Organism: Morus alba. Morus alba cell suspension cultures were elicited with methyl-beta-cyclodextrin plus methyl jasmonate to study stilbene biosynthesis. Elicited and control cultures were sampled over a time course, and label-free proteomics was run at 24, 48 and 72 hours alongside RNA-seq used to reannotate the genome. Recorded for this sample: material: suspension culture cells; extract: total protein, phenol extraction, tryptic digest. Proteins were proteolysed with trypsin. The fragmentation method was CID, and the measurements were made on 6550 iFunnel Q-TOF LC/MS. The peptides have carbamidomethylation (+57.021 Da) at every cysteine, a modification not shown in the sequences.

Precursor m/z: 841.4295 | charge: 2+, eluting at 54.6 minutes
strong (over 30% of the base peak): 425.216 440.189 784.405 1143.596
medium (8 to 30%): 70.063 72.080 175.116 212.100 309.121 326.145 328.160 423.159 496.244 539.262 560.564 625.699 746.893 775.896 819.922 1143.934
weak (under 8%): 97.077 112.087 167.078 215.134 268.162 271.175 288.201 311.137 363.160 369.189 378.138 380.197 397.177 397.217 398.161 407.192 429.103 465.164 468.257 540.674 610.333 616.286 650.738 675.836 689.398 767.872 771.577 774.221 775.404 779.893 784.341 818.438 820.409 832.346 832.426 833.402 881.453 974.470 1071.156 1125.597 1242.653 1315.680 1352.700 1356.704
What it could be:
* [Carbamyl]-APNNVPVEESQSVIR: probable
Mods: carbamylation on the N-terminus | Molecular formula: C70H116N22O26 | Error: +0.8 ppm | Explained intensity: 63%
Fragment matches: 70.063 = P immonium; 72.080 = V immonium; 112.087 = R-NH3 immonium; 175.116 = y_1+; 212.100 = b_2+; 271.175 = y_2-NH3+; 288.201 = y_2+; 309.121 = b_3-NH3+; 326.145 = b_3+; 328.160 = internal NNV; 423.159 = b_4-NH3+; 425.216 = internal PNNV; 440.189 = b_4+; 539.262 = b_5+; 689.398 = y_6+; 775.404 = y_14-H2O++; 775.896 = y_14-NH3++; 784.405 = y_14++; 818.438 = y_7+; 832.426 = p-H2O++; 1125.597 = y_10-H2O+; 1143.596 = y_10+; 1242.653 = y_11+; 1356.704 = y_12+